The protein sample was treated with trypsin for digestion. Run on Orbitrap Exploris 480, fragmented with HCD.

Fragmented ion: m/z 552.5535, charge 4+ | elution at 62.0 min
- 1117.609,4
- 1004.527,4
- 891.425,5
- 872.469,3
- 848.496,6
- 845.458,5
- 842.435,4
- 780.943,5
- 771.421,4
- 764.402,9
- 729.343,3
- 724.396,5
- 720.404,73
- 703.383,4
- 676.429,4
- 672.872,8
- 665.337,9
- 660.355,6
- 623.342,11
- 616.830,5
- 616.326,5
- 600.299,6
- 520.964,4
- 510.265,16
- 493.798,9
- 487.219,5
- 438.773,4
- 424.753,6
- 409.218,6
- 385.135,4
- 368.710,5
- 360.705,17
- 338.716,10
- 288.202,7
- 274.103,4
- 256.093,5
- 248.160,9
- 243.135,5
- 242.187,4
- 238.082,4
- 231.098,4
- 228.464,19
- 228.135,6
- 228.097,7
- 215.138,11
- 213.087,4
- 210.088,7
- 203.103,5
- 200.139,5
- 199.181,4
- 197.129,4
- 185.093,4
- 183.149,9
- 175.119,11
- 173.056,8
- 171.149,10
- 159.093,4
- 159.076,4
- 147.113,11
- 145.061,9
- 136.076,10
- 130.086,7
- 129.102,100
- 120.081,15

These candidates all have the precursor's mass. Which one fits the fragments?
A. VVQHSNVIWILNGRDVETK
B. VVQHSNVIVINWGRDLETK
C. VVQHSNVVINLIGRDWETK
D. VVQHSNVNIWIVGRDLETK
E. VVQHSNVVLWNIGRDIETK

C.

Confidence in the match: 99%
Annotated peaks: 129.102 y1-H2O, 130.086 y1-NH3, 147.113 y1, 159.093 W immonium, 171.149 a2, 248.160 y2, 616.326 y10²⁺, 616.830 y10²⁺ 13C, 665.337 b6, 672.872 y11²⁺, 703.383 y18³⁺, 764.402 b7, 845.458 b8-H2O, 872.469 y15²⁺, 891.425 y7, 1004.527 y8, 1117.609 y9
Likely interfering peptide: DGTELELKENDIKPLTSFR (4+, m/z 552.04): 173.056 b2, 175.119 y1, 274.103 b3, 409.218 y3, 510.265 y4, 720.404 y6, 848.496 y7